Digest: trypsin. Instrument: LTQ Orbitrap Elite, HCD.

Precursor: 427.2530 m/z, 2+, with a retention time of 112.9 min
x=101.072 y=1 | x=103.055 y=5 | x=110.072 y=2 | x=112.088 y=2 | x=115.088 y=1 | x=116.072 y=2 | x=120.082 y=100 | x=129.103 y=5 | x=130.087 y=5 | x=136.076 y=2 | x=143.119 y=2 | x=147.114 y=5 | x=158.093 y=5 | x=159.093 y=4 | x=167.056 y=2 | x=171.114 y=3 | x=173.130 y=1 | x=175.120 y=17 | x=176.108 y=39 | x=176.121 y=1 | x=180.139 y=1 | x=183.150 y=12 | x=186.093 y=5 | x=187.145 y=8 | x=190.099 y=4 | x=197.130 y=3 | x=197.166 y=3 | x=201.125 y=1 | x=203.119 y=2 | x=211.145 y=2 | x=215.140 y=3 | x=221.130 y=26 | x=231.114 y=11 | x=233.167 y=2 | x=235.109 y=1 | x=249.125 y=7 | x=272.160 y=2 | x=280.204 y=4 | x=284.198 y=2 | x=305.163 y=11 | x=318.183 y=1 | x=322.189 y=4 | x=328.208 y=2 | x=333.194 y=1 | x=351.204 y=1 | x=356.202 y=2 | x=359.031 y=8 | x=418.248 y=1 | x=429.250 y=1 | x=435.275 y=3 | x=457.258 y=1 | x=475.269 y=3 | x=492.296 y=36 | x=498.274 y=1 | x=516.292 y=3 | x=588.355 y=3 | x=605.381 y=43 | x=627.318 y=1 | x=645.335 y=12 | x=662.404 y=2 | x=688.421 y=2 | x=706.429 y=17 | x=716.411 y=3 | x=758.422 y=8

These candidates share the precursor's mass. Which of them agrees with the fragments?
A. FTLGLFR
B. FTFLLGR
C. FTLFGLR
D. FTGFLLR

Candidate A. Compare the matched b and y ions: 7 for A, 4 for B, 5 for C and 4 for D.

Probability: 0.99
Peak assignments: 175.120 -> y(1); 322.189 -> y(2); 435.275 -> y(3); 492.296 -> y(4); 605.381 -> y(5); 706.429 -> y(6); 249.125 -> b(2); 158.093 -> y(1)-NH3; 305.163 -> y(2)-NH3; 475.269 -> y(4)-NH3; 588.355 -> y(5)-NH3; 688.421 -> y(6)-H2O; 231.114 -> b(2)-H2O; 221.130 -> a(2); 418.248 -> parent-H2O++; 143.119 -> int LG-CO; 171.114 -> int LG; 187.145 -> int TL-CO; 197.130 -> int TL-H2O; 215.140 -> int TL; 272.160 -> int TLG; 284.198 -> int LGL; 318.183 -> int GLF; 112.088 -> immonium R-NH3; 120.082 -> immonium F